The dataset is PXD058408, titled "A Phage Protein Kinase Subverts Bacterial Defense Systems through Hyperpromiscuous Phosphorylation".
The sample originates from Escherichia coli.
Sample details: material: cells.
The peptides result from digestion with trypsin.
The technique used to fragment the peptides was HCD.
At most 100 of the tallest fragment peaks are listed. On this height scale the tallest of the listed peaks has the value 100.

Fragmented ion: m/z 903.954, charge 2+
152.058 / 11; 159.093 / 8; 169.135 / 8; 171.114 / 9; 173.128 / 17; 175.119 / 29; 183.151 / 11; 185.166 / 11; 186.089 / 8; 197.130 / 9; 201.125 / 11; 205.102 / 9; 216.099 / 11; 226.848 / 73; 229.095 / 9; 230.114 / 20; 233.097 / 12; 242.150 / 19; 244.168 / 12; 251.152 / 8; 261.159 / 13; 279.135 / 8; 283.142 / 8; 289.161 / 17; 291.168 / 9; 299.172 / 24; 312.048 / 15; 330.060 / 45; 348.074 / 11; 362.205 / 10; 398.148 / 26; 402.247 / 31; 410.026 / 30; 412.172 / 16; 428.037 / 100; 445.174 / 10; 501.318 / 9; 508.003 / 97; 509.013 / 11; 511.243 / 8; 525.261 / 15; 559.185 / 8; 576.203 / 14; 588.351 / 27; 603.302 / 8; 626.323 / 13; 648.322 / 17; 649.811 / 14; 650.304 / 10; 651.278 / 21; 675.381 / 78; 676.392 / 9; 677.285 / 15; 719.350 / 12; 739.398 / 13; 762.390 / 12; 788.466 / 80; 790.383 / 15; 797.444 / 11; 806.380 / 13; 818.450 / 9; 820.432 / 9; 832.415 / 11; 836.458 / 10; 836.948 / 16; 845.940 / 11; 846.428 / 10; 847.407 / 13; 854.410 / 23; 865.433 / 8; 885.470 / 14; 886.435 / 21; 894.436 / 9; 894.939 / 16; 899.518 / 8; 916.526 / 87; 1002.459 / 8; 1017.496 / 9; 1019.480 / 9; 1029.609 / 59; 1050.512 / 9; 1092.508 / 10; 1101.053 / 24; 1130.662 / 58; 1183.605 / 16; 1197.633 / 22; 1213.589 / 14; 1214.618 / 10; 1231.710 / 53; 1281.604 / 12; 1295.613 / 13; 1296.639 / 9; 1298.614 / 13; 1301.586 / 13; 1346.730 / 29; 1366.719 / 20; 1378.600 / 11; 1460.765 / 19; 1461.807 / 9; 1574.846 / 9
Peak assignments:
175.119,y1
289.161,y2
402.247,y3
501.318,y4
588.351,y5
675.381,y6
788.466,y7
916.526,y8
1029.609,y9
1130.662,y10
1231.710,y11
1346.730,y12
1460.765,y13
233.097,b2
576.203,b5
559.185,b5-NH3
205.102,a2
894.939,precursor-H2O^2
Peptide candidates:
* MTNNDTTLQLSSVLNR, probability 99%
Modifications: none; Molecular formula: C73H127N23O28S; Calculated mass: 1805.8942 Da; Intensity explained: 33%; Bonds covered: 14 of 15; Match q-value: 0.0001; Neutral mass: 1805.893 Da